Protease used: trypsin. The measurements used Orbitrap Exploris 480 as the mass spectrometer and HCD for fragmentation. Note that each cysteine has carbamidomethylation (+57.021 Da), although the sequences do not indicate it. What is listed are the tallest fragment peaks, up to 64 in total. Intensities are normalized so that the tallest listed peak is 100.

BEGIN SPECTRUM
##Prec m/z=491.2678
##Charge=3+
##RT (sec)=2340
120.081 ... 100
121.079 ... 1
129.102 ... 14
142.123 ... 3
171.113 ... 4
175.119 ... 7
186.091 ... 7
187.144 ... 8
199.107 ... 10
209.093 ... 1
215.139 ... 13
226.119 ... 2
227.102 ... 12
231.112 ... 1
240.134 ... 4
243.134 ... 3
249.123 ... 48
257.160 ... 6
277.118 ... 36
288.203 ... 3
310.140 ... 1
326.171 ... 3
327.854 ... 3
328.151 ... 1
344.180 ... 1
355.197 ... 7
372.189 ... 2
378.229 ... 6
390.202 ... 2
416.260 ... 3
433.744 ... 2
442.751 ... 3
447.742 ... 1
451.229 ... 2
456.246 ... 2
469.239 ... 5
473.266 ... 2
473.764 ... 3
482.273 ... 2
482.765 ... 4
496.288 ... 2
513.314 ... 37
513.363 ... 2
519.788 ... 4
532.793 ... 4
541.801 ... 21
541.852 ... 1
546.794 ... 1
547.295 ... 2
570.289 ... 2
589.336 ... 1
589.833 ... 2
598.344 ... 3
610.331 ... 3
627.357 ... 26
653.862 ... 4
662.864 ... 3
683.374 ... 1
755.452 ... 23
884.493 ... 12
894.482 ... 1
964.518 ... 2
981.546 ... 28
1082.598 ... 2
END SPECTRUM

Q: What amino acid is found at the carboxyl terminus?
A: Arginine, R.

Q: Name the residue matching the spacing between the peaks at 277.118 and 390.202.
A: gap=113.084; residue=leucine or isoleucine (L/I); residue mass=113.084

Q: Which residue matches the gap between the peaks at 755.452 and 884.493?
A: The difference is 129.041, which corresponds to glutamate (E), residue mass 129.043.

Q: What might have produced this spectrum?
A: FEITPEKNPQLR
Estimated confidence: 99%

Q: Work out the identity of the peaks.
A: 175.119 is y1, 288.203 is y2, 416.260 is y3, 513.314 is y4, 257.160 is y4++, 627.357 is y5, 755.452 is y6, 378.229 is y6++, 884.493 is y7, 442.751 is y7++, 981.546 is y8, 1082.598 is y9, 541.801 is y9++, 598.344 is y10++, 662.864 is y11++, 277.118 is b2, 390.202 is b3, 496.288 is y4-NH3, 610.331 is y5-NH3, 433.744 is y7-H2O++, 964.518 is y8-NH3, 482.273 is y8-H2O++, 482.765 is y8-NH3++, 532.793 is y9-H2O++, 589.336 is y10-H2O++, 589.833 is y10-NH3++, 653.862 is y11-H2O++, 372.189 is b3-H2O, 570.289 is b5-H2O, 249.123 is a2, 171.113 is internal TP-CO, 187.144 is internal IT-CO, 199.107 is internal TP, 209.093 is internal PE-H2O, 215.139 is internal IT, 226.119 is internal PQ, 227.102 is internal PE, 243.134 is internal EI, 310.140 is internal TPE-H2O, 326.171 is internal EIT-H2O, 328.151 is internal TPE, 344.180 is internal EIT, 355.197 is internal PEK, 456.246 is internal TPEK, 469.239 is internal PEKN, 120.081 is imm(F)